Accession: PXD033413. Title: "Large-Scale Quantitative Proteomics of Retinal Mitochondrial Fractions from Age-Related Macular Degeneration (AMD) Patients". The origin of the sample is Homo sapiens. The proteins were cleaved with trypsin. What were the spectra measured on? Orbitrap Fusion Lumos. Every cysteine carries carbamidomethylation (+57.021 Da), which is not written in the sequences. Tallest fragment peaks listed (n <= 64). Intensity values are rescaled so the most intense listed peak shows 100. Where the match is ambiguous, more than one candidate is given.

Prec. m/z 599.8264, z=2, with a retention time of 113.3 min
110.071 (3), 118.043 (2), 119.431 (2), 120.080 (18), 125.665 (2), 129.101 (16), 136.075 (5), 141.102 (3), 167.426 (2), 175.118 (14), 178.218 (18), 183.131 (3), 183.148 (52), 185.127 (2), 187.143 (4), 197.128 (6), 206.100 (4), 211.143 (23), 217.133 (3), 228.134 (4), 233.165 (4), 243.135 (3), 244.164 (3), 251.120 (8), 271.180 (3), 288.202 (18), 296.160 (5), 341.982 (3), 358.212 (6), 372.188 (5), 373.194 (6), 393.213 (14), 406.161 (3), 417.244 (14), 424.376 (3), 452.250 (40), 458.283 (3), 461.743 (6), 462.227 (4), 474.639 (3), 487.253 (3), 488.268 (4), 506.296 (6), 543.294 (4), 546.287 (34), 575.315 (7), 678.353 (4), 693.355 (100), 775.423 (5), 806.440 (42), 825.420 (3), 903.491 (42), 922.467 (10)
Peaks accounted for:
175.12 y1 +R
288.20 y2 +L
417.24 y3 +E
546.29 y4 +E
693.36 y5 +F
806.44 y6 +L
903.49 y7 +P
452.25 y7²⁺
296.16 b3 +[-18.0106]-ELA
393.21 b4 +P
506.30 b5 +L
197.13 a2
183.15 internal PL-CO
185.13 internal LA
211.14 internal PL
243.14 internal EL
358.21 internal PLF
406.16 internal FEE
487.25 internal PLFE
120.08 immonium F
Assignment: [-18.0106]-ELAPLFEELR (leaning, 75%)